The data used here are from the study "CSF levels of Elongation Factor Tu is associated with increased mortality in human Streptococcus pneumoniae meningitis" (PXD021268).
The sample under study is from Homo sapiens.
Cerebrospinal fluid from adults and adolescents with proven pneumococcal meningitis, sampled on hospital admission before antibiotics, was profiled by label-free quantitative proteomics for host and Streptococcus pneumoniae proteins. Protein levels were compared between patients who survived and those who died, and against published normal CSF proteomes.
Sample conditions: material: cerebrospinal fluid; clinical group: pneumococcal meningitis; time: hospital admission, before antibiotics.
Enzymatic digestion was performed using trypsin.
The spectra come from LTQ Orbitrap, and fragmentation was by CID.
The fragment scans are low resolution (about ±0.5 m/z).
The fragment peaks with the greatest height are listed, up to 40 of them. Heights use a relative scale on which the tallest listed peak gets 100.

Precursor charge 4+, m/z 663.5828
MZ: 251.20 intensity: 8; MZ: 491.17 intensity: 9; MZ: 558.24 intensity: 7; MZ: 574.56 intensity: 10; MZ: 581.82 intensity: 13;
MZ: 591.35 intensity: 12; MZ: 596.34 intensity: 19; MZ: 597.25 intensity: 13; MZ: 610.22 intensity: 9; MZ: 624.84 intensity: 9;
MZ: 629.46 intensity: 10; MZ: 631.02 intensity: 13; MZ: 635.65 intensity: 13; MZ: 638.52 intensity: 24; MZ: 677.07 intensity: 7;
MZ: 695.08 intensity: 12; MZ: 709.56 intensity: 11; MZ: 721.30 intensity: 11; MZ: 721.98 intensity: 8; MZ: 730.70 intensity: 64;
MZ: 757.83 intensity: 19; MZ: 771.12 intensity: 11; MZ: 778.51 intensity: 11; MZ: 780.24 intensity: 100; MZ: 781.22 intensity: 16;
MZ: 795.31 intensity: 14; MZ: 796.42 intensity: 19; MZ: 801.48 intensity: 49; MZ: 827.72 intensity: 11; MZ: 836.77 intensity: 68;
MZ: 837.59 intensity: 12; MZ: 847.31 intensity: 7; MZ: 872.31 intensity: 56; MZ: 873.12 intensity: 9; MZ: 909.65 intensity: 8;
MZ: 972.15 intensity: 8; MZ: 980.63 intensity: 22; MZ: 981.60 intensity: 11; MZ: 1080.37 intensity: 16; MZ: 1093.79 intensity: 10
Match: LHLETDSLALVALGALDTALYAAGSK, carrying a potassium ion in place of a proton (+37.956 Da) at an undetermined site (90%)
Precursor neutral mass: 2650.302 Da
Explained peaks:
MZ: 251.20 intensity: 8 annotation: b2+; MZ: 491.17 intensity: 9 annotation: b9++; MZ: 558.24 intensity: 7 annotation: ?; MZ: 574.56 intensity: 10 annotation: y11++; MZ: 581.82 intensity: 13 annotation: ?;
MZ: 591.35 intensity: 12 annotation: ?; MZ: 596.34 intensity: 19 annotation: y6+; MZ: 597.25 intensity: 13 annotation: ?; MZ: 610.22 intensity: 9 annotation: ?; MZ: 624.84 intensity: 9 annotation: ?;
MZ: 629.46 intensity: 10 annotation: y13-H2O++; MZ: 631.02 intensity: 13 annotation: ?; MZ: 635.65 intensity: 13 annotation: ?; MZ: 638.52 intensity: 24 annotation: y13++; MZ: 677.07 intensity: 7 annotation: ?;
MZ: 695.08 intensity: 12 annotation: y14++; MZ: 709.56 intensity: 11 annotation: y7+ or b6+; MZ: 721.30 intensity: 11 annotation: ?; MZ: 721.98 intensity: 8 annotation: ?; MZ: 730.70 intensity: 64 annotation: y15++;
MZ: 757.83 intensity: 19 annotation: ?; MZ: 771.12 intensity: 11 annotation: y16-H2O++; MZ: 778.51 intensity: 11 annotation: b7-H2O+; MZ: 780.24 intensity: 100 annotation: y16++; MZ: 781.22 intensity: 16 annotation: ?;
MZ: 795.31 intensity: 14 annotation: ?; MZ: 796.42 intensity: 19 annotation: b7+; MZ: 801.48 intensity: 49 annotation: ?; MZ: 827.72 intensity: 11 annotation: y17-H2O++; MZ: 836.77 intensity: 68 annotation: y17++;
MZ: 837.59 intensity: 12 annotation: ?; MZ: 847.31 intensity: 7 annotation: ?; MZ: 872.31 intensity: 56 annotation: y18++; MZ: 873.12 intensity: 9 annotation: ?; MZ: 909.65 intensity: 8 annotation: b8+;
MZ: 972.15 intensity: 8 annotation: y20++ or b19++; MZ: 980.63 intensity: 22 annotation: b9+; MZ: 981.60 intensity: 11 annotation: b9+ 13C; MZ: 1080.37 intensity: 16 annotation: y22++; MZ: 1093.79 intensity: 10 annotation: b10+